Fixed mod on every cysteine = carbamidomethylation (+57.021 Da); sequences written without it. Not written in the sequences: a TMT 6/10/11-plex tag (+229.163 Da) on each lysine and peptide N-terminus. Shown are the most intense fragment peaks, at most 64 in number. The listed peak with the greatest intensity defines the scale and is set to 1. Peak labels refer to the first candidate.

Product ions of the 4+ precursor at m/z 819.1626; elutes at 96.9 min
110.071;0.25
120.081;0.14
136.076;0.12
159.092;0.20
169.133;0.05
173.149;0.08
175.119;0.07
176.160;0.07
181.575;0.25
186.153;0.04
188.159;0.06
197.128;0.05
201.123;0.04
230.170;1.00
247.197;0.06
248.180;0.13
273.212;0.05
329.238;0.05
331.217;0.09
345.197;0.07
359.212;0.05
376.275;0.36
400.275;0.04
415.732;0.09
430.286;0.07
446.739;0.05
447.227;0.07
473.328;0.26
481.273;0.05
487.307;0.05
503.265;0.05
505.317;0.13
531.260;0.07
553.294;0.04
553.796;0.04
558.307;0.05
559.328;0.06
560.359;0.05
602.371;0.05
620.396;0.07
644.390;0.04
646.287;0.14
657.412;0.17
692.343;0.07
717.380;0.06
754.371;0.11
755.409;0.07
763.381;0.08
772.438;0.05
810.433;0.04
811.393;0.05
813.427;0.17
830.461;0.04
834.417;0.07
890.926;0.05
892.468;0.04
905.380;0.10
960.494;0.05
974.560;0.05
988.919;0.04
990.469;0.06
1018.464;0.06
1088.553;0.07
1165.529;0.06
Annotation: [(120.081, "immonium F"), (136.076, "immonium Y"), (159.092, "immonium W"), (230.170, "cleaved tag"), (331.217, "b(1)+"), (376.275, "y(1)+"), (415.732, "b(5)++"), (430.286, "b(2)+"), (481.273, "y(5)++"), (487.307, "y(2)-H2O+"), (505.317, "y(2)+"), (553.294, "b(7)++"), (553.796, "b(7)++ isotope"), (559.328, "b(3)+"), (644.390, "y(3)-NH3+"), (754.371, "b(10)++"), (811.393, "b(11)++"), (813.427, "b(5)-NH3+"), (830.461, "b(5)+"), (960.494, "b(6)-NH3+"), (1088.553, "b(7)-NH3+")]
Candidates, best first:
1. TVERDFQWTDNTGLQYENWREK	very likely
Modified residues: only the fixed ones; Bonds covered: 10 of 21; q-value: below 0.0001; From protein: Neurocan core protein (Ncan, P55066); Species: Mus musculus

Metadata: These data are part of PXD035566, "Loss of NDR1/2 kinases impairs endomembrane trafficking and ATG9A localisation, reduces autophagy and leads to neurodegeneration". The specimen is from Mus musculus. The sample: strain: C57BL/6J background; material: hippocampus; time: postnatal day 20; extract: total proteome (phospho-enrichment flow-through), high-pH reversed-phase fraction; tmt mix: 5 control and 5 Ndr1/2 double knockout hippocampi; fraction: high-pH fraction 4. Protease used: trypsin. Spectra were recorded on Orbitrap Eclipse using HCD fragmentation.